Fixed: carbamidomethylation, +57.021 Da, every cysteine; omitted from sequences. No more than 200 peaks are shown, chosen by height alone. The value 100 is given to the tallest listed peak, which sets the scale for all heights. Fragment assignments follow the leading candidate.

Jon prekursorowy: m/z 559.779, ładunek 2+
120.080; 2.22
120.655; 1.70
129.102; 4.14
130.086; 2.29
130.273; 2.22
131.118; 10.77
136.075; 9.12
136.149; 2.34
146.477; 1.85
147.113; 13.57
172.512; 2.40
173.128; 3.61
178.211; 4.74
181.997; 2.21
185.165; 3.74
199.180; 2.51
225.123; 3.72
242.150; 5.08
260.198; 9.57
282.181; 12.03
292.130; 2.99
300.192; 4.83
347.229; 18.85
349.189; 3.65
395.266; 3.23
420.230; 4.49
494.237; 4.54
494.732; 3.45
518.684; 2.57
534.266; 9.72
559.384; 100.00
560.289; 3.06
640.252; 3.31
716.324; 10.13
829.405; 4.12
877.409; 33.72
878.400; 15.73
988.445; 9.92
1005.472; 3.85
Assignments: 147.113 [y1], 349.189 [y3], 420.230 [y4], 534.266 [y5], 877.409 [y8], 1005.472 [y9], 242.150 [b2], 129.102 [y1-H2O], 130.086 [y1-NH3], 988.445 [y9-NH3], 494.237 [y9-H2O++], 494.732 [y9-NH3++], 225.123 [b2-NH3]
Interpretation: LQDDINAAMK
Match confidence: confident
PTMs: none
Chemical formula: C46H79N13O17S
Calculated monoisotopic mass: 1117.5438 Da
Share of listed intensity explained: 30%
Bonds covered: 6 of 9
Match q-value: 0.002
Stretches of unproven order: D3-I5, A8-M9

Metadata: The study covers Spodoptera frugiperda and Trichoplusia ni. The sample: strain: High Five; material: cells; extract: tryptic peptides, high pH reversed-phase prefractionated; method: MaxQuant Andromeda peak list, HCD FTMS. Digested with trypsin. Fragments with a clear isotope pattern were recalculated as singly charged ions.